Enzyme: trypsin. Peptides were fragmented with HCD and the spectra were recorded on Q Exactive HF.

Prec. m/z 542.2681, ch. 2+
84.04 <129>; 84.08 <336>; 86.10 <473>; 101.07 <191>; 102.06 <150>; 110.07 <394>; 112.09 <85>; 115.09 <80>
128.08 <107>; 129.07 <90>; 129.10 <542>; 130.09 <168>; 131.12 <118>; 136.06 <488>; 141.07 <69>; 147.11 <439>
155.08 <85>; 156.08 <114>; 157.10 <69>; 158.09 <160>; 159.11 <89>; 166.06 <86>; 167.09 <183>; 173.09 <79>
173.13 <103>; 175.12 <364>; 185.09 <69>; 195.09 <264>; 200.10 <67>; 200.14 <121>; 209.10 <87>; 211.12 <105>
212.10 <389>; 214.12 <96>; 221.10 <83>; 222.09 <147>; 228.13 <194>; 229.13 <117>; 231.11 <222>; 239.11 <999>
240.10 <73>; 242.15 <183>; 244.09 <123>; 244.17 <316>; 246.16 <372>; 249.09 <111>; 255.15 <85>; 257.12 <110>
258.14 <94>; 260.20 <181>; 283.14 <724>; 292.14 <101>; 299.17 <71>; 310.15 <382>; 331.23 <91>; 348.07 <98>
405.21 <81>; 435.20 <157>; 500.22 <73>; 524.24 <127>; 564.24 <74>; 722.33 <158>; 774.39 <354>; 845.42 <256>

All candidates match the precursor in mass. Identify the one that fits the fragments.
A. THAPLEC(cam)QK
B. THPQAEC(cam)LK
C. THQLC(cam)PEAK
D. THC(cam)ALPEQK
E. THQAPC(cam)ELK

Answer: A

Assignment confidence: 99%
Fragment matches:
84.04  Imm-E-H2O
84.08  Imm-K-NH3
86.10  Imm-L/I
101.07  Imm-Q
102.06  Imm-E
110.07  Imm-H
129.10  y1-H2O
130.09  y1-NH3
147.11  y1
211.12  a2
239.11  b2
258.14  y2-NH3
292.14  b3-H2O
310.15  b3
435.20  y3
500.22  PLEC(cam) internal
564.24  y4
774.39  y6
845.42  y7